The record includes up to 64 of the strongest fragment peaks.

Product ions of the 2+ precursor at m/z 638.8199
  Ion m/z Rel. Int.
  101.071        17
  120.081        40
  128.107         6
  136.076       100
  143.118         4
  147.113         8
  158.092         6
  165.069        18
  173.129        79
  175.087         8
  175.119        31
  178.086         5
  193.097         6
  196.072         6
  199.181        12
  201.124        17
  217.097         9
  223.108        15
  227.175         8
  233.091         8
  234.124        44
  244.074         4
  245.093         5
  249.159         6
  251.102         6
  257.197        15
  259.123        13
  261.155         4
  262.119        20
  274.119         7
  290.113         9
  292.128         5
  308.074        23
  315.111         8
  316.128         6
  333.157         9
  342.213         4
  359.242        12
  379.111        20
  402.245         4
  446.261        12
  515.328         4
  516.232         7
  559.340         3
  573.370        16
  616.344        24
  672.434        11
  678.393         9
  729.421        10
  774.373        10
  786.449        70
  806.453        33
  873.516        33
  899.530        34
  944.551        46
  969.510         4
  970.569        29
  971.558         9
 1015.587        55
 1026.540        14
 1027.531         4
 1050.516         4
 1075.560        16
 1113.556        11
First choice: YSGYGAYILNR, 0.99
Calculated monoisotopic mass: 1275.6248 Da; Error: +0.4 ppm; Explained intensity: 24%; Bond coverage: 8 of 10; Source protein: Orotidine-5'-phosphate decarboxylase (pyrF, S6A4J5); Residues the ladder does not order: G5-A6, L9-N10
Ion assignments:
- Y immonium, 136.076
- y1-NH3, 158.092
- y1, 175.119
- a2, 223.108
- b2-H2O, 233.091
- b2, 251.102
- b3-H2O, 290.113
- int. YGA, 292.128
- y3, 402.245
- y4, 515.328
- y5, 678.393
- y7, 806.453
- y8, 969.510
- y9, 1026.540
- y10, 1113.556
Probably mixed in: NFAASNVTILAR (2+, m/z 638.85): b2 262.119, b3 333.157, y3 359.242, y5 573.370, y8 873.516, y9 944.551, y10 1015.587

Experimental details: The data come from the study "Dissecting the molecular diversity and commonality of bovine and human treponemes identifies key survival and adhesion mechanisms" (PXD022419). The digesting enzyme was trypsin. MS used: Q Exactive.